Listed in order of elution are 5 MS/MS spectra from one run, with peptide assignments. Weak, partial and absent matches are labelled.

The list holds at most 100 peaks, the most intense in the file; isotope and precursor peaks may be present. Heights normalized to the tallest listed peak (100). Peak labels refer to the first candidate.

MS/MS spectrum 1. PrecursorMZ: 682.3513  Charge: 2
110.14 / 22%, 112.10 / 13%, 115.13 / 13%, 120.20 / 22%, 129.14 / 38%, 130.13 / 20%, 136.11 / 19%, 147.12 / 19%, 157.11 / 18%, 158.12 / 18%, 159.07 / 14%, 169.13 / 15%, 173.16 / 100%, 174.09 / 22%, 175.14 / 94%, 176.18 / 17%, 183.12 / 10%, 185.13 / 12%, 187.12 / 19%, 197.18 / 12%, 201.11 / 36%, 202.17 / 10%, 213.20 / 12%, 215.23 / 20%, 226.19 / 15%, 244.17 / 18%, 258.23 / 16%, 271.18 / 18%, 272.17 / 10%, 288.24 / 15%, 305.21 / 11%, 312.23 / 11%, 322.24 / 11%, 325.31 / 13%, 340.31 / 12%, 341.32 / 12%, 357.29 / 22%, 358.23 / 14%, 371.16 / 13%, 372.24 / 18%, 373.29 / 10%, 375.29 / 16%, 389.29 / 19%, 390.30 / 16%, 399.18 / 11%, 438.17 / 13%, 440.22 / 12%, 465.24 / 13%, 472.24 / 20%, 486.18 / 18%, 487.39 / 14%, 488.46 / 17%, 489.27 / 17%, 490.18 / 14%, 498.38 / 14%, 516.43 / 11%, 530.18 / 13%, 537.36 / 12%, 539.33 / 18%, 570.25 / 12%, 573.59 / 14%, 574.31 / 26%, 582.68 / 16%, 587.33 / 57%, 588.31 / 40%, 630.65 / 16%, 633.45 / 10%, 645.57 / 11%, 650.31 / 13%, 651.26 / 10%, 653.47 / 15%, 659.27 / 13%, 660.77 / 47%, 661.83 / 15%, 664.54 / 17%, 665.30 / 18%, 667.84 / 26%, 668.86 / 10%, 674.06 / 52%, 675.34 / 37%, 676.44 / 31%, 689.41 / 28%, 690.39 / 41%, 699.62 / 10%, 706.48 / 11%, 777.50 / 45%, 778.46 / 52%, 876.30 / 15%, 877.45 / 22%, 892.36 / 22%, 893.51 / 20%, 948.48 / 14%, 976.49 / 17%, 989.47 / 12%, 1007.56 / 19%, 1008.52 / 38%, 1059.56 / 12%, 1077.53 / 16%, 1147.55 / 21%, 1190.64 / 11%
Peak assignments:
* 175.14 = y1
* 288.24 = y2
* 389.29 = y3
* 706.48 = y5
* 777.50 = y6
* 892.36 = y7
* 1007.56 = y8
* 201.11 = b2
* 357.29 = b3
* 472.24 = b4
* 587.33 = b5
* 157.11 = y1-H2O
* 158.12 = y1-NH3
* 271.18 = y2-NH3
* 372.24 = y3-NH3
* 689.41 = y5-NH3
* 989.47 = y8-H2O
* 183.12 = b2-H2O
* 340.31 = b3-NH3
* 570.25 = b5-NH3
* 173.16 = a2
* 488.46 = y4 or b8++
Candidates:
1. SLRDDAW[Dioxidation]VTLR (confidence 80%)
2. none of these (confidence 20%)

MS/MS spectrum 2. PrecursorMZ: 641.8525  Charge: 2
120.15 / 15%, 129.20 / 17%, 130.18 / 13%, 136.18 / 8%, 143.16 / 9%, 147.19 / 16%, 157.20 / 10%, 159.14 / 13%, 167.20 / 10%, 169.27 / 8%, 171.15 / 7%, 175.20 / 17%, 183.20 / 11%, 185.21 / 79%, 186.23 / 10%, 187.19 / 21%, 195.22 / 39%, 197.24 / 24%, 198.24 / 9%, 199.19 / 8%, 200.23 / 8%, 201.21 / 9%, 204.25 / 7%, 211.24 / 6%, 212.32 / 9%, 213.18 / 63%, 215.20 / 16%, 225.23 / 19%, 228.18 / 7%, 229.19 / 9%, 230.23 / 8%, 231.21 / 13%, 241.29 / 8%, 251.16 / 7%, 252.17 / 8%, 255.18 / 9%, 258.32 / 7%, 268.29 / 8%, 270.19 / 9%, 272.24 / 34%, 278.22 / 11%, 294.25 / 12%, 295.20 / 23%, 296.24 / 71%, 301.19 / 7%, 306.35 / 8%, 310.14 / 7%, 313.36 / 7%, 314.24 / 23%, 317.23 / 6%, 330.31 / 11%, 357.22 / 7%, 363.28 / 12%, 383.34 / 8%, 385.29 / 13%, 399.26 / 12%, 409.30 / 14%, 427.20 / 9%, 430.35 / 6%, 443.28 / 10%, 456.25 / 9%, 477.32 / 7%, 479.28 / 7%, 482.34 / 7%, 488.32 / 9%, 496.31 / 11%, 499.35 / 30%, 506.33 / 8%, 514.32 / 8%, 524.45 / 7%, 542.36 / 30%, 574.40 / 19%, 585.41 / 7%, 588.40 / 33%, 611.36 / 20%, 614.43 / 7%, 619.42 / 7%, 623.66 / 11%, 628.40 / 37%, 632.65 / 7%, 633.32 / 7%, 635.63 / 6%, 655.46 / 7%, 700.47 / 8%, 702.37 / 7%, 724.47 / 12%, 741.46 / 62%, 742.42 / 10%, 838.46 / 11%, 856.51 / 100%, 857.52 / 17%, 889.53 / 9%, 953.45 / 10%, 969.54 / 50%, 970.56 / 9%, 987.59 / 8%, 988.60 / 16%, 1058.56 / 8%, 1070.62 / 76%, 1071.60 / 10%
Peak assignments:
* 175.20 = y1
* 272.24 = y2
* 385.29 = y3
* 499.35 = y4
* 628.40 = y5
* 741.46 = y6
* 856.51 = y7
* 969.54 = y8
* 1070.62 = y9
* 213.18 = b2
* 314.24 = b3
* 427.20 = b4
* 542.36 = b5
* 655.46 = b6
* 157.20 = y1-H2O
* 255.18 = y2-NH3
* 482.34 = y4-NH3
* 611.36 = y5-NH3
* 724.47 = y6-NH3
* 838.46 = y7-H2O
* 195.22 = b2-H2O
* 296.24 = b3-H2O
* 409.30 = b4-H2O
* 524.45 = b5-H2O
* 185.21 = a2
* 399.26 = a4
* 514.32 = a5
* 742.42 = y6 13C
* 857.52 = y7 13C
* 970.56 = y8 13C
* 1071.60 = y9 13C
Candidates:
1. [Delta:H(2)C(2)]-VSTLDLENLPR (confidence 85%)
2. none of these (confidence 15%)

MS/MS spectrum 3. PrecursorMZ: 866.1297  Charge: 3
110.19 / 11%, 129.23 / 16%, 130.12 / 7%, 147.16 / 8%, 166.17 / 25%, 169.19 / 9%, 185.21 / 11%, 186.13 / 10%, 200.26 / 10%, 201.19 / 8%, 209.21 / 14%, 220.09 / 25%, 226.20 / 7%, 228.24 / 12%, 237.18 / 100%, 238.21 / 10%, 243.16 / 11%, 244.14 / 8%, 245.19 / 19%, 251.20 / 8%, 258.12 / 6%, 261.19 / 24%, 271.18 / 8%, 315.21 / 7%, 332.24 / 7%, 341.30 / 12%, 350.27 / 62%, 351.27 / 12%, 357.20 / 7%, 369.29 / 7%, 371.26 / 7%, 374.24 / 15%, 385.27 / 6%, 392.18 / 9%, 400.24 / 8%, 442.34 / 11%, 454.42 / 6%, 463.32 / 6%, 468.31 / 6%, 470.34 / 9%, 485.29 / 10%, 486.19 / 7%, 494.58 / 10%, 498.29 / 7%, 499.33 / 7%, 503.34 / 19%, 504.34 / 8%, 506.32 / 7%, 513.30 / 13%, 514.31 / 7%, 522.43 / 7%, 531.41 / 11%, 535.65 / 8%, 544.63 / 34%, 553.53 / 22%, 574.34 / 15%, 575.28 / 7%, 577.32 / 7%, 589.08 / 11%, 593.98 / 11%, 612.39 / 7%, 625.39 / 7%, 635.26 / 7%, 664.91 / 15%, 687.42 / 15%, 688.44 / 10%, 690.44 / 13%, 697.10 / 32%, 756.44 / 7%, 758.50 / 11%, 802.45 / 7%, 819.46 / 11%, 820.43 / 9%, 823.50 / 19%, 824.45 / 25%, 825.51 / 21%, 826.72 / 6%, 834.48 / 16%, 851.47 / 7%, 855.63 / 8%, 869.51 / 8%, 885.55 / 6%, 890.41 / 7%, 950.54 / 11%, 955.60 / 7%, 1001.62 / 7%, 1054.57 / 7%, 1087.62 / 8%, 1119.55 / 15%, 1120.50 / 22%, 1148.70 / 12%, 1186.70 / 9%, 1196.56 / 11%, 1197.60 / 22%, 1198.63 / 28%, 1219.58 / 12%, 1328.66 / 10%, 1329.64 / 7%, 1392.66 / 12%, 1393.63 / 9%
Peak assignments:
* 147.16 = y1
* 261.19 = y2
* 374.24 = y3
* 503.34 = y4
* 574.34 = y5
* 687.42 = y6
* 758.50 = y7
* 1148.70 = y10
* 1392.66 = y12
* 697.10 = y12++
* 237.18 = b2
* 350.27 = b3
* 463.32 = b4
* 577.32 = b5
* 690.44 = b6
* 819.46 = b7
* 553.53 = b9++
* 855.63 = b14++
* 955.60 = b16++
* 243.16 = y2-H2O
* 357.20 = y3-NH3
* 485.29 = y4-H2O
* 869.51 = y8-H2O
* 332.24 = b3-H2O
* 802.45 = b7-NH3
* 1087.62 = b9-H2O
* 544.63 = b9-H2O++
* 1186.70 = b10-H2O
* 209.21 = a2
* 110.19 = imm H
* 351.27 = b3 13C
* 504.34 = y4 13C
* 575.28 = y5 13C
* 1393.63 = y12 13C
Candidates:
1. VHIINLEK[Carbamidomethyl]TVPM[Oxidation]FNEALAELNK (confidence 70%)
2. none of these (confidence 30%)

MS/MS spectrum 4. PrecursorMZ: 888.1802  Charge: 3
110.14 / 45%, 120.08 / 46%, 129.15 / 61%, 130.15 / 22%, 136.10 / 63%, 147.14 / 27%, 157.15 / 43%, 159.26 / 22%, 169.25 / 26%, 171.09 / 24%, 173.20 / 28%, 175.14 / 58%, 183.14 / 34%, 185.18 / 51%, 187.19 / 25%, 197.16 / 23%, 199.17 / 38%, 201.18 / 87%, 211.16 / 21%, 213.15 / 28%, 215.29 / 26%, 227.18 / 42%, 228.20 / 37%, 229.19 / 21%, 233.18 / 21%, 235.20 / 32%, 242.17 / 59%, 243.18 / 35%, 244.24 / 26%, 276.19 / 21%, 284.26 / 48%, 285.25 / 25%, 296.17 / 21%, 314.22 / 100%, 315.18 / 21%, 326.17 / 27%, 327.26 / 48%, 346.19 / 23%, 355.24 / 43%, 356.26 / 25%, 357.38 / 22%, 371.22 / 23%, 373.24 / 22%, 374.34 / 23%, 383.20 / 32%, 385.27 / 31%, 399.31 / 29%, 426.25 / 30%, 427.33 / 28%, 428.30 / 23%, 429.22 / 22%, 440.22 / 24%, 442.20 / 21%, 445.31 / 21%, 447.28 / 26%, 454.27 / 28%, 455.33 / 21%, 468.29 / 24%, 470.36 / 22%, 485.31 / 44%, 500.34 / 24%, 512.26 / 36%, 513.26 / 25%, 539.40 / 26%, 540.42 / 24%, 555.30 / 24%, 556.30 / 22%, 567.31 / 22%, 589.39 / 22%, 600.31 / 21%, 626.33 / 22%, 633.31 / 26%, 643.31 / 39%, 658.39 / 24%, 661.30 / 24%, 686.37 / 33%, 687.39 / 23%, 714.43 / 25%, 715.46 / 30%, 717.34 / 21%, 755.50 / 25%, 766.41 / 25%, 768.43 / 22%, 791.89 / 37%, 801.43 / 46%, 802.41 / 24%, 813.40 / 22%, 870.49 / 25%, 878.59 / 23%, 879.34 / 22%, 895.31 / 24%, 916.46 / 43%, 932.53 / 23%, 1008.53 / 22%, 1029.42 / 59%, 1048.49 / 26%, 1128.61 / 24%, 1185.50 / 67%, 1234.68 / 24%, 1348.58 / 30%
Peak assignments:
* 175.14 = y1
* 213.15 = y3++
* 1234.68 = y12
* 1348.58 = y13
* 791.89 = y15++
* 1048.49 = y20++
* 185.18 = b2
* 242.17 = b3
* 355.24 = b4
* 468.29 = b5
* 567.31 = b6
* 1008.53 = b10
* 714.43 = b14++
* 813.40 = b16++
* 157.15 = a2 or y1-H2O
* 327.26 = y5++ or a4
* 110.14 = imm H
Candidates:
1. ALGILVVQLTAPHNPTAVAAAVEHIR with an M+1 precursor (confidence 80%)
2. GIIVEPQPLTGTGTLNSVLAEKIRR (confidence 15%)
The fragments do not clearly separate these candidates.

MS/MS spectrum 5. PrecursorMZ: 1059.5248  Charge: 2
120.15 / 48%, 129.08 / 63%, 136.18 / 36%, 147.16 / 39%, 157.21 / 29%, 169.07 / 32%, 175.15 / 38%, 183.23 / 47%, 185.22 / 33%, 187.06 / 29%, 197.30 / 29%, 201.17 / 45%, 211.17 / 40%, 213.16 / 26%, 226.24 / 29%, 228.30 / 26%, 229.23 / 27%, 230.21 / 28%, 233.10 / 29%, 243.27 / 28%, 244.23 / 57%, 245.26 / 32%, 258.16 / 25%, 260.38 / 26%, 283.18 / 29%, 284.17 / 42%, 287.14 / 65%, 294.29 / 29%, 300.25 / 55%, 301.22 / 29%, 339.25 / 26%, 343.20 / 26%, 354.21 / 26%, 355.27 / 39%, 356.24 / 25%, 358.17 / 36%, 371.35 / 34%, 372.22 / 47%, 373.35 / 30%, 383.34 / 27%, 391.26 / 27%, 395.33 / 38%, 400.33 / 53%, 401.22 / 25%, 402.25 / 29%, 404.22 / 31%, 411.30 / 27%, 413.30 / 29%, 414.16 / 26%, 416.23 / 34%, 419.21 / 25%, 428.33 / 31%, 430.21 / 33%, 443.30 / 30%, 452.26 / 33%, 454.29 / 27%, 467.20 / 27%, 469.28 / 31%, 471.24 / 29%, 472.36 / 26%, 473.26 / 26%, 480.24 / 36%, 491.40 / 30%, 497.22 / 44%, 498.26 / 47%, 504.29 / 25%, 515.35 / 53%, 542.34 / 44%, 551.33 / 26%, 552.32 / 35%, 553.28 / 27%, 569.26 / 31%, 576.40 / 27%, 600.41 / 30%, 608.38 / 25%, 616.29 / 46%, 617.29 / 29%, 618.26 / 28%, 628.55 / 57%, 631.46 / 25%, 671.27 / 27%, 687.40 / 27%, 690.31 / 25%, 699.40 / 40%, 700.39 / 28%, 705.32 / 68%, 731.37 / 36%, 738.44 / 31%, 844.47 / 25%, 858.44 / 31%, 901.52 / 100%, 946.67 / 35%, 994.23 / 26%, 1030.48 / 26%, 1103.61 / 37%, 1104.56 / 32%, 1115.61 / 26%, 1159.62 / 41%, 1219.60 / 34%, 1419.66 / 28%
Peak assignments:
* 147.16 = y1
* 294.29 = y2
* 395.33 = y3
* 542.34 = y4
* 705.32 = y5
* 901.52 = y7
* 1030.48 = y8
* 1159.62 = y9
* 1419.66 = y11
* 287.14 = b3
* 400.33 = b4
* 515.35 = b5
* 699.40 = b7
* 687.40 = y5-H2O
* 383.34 = b4-NH3
* 497.22 = b5-H2O
* 498.26 = b5-NH3
* 372.22 = a4
* 600.41 = a6
* 120.15 = imm F
* 136.18 = imm Y
Candidates:
1. N[Deamidated]GNLDLAFIEEPVYFTFK (confidence 90%)
2. NGN[Deamidated]LDLAFIEEPVYFTFK (confidence 10%)
The peaks do not settle the modification site.

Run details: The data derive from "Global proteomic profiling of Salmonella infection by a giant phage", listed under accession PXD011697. Conditions of this sample: organism: Salmonella enterica serovar Typhimurium; material: cells; medium: M9CA medium with glucose. Cleavage enzyme: trypsin. Spectrometer: Orbitrap Fusion Lumos. Fragments were measured at unit resolution, so match them within 0.5 m/z.